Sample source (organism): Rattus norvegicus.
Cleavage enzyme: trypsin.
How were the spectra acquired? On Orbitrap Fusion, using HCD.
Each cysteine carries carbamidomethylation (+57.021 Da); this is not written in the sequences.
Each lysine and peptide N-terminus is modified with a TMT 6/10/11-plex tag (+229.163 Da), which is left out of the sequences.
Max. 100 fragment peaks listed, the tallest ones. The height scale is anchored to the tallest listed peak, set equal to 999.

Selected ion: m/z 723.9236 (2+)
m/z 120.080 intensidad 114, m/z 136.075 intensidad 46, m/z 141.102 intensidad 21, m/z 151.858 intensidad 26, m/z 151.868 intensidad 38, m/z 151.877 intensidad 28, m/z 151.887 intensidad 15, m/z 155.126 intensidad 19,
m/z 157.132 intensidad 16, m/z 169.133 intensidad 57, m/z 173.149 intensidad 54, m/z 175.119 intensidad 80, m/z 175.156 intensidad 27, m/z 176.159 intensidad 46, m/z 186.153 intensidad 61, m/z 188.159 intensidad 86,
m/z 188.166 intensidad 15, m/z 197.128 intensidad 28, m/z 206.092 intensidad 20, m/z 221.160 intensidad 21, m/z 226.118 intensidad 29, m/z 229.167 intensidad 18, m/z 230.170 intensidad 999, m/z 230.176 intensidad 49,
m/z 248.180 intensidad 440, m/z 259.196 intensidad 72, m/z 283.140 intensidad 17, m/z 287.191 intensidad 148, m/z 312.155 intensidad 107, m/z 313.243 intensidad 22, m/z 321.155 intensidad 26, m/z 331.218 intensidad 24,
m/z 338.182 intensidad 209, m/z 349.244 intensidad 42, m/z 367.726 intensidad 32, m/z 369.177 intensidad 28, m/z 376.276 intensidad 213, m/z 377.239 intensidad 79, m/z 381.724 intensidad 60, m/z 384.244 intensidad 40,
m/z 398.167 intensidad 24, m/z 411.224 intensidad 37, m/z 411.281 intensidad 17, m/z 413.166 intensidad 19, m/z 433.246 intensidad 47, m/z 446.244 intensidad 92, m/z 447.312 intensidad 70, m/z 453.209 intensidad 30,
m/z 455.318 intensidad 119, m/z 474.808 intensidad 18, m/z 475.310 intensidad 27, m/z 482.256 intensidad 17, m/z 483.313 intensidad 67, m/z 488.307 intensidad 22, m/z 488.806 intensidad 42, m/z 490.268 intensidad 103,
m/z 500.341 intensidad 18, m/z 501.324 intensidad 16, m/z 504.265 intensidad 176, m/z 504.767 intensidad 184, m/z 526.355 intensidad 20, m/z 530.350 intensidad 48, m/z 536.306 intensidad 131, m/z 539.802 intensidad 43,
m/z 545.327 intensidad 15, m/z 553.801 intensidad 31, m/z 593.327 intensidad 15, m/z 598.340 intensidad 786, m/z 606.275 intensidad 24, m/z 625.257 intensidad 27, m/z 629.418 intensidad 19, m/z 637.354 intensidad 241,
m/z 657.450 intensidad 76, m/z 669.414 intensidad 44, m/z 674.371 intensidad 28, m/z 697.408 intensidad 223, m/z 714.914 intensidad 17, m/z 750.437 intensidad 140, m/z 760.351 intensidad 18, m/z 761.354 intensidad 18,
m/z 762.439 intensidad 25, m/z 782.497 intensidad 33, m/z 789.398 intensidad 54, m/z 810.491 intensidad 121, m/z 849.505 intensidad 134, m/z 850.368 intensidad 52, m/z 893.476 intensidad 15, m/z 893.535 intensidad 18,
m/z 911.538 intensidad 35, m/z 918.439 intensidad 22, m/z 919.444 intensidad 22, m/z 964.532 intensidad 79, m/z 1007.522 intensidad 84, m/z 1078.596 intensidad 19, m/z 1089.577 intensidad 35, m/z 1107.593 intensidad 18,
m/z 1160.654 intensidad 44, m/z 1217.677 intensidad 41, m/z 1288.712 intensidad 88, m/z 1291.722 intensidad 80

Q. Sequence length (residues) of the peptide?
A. Residue count: 9.

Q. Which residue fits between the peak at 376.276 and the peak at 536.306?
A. Spacing 160.030 -> cysteine (C) with carbamidomethylation, residue mass 160.031.

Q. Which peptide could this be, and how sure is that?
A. GPVDVITCK (prob. 99%)

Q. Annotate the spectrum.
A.
tag ion: 230.170
a1: 259.196
b1: 287.191
int. PVD: 312.155
y1: 376.276
b2: 384.244
int. PVDV: 411.224
a3: 455.318
b3: 483.313
y2: 536.306
b4: 598.340
y3: 637.354
a5: 669.414
b5: 697.408
parent-H2O++: 714.914
y4: 750.437
a6: 782.497
b6: 810.491
y5: 849.505
b7-H2O: 893.535
b7: 911.538
y6: 964.532
y8: 1160.654

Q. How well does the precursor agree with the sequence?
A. Theory gives m/z 723.9232; the error is then +0.6 ppm.

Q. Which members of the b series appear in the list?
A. b1, b2, b3, b4, b5, b6 and b7.